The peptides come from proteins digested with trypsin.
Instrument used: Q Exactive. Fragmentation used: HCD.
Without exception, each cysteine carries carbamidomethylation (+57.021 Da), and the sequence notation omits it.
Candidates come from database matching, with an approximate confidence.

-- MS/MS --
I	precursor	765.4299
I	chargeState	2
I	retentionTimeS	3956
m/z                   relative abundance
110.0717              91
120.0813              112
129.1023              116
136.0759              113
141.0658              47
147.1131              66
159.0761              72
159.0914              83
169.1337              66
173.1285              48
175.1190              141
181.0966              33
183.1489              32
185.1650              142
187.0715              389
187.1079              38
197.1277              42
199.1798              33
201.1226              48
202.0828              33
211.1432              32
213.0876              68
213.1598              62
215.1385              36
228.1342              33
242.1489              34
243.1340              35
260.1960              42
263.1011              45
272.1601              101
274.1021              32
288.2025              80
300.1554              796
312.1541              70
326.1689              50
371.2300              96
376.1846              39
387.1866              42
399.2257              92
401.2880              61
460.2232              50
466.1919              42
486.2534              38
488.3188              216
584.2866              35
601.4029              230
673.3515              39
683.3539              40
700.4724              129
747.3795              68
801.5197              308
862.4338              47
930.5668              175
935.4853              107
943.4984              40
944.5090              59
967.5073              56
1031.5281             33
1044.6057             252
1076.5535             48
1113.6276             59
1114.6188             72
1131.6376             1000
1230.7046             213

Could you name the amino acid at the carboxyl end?
It is arginine (R).

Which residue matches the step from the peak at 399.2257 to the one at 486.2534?
Peak-to-peak difference 87.0277; matches serine (S), residue mass 87.0320.

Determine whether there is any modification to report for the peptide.
No, nothing to report.

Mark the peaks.
175.1190 (y1 +R), 288.2025 (y2 +L), 401.2880 (y3 +I), 488.3188 (y4 +S), 601.4029 (y5 +L), 700.4724 (y6 +V), 801.5197 (y7 +T), 930.5668 (y8 +E), 1044.6057 (y9 +N), 1131.6376 (y10 +S), 1230.7046 (y11 +V), 187.0715 (b2 +GE), 300.1554 (b3 +L), 399.2257 (b4 +V), 486.2534 (b5 +S), 1113.6276 (y10-H2O), 1114.6188 (y10-NH3), 159.0761 (a2), 272.1601 (a3), 371.2300 (a4), 173.1285 (internal TV-CO), 185.1650 (internal LV-CO), 187.1079 (internal VS), 201.1226 (internal TV), 202.0828 (internal SN), 213.1598 (internal LV), 215.1385 (internal EL-CO), 243.1340 (internal EL)

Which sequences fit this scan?
GELVSNETVLSILR
How sure: very strong